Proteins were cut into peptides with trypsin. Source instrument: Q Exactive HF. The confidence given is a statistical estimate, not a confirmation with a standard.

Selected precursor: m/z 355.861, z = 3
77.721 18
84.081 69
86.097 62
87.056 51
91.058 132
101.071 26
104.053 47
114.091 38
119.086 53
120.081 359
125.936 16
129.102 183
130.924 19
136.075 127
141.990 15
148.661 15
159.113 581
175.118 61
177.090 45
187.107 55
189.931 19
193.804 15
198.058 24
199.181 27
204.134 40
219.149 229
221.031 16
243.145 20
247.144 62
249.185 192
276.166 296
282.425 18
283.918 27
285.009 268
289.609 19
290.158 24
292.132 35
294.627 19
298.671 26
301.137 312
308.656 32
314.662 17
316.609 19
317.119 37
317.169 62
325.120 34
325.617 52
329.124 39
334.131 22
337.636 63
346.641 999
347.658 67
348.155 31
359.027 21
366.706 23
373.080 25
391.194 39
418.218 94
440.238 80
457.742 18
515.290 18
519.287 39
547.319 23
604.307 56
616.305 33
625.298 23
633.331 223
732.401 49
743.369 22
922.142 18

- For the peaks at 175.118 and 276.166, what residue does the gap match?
  For a gap of 101.048, the match is threonine (T), with residue mass 101.048.

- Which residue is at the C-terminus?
  Arginine, symbol R.

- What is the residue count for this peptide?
  It contains 9 residues.

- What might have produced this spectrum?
  SVFVNKDTR
Conf.: 0.99
Next best: -

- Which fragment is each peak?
  m/z 175.118: y1 +R
m/z 276.166: y2 +T
m/z 391.194: y3 +D
m/z 519.287: y4 +K
m/z 633.331: y5 +N
m/z 317.169: y5²⁺
m/z 732.401: y6 +V
m/z 366.706: y6²⁺
m/z 440.238: y7²⁺ +F
m/z 187.107: b2 +SV
m/z 616.305: y5-NH3
m/z 308.656: y5-NH3²⁺
m/z 159.113: a2
m/z 84.081: immonium K-NH3
m/z 87.056: immonium N
m/z 120.081: immonium F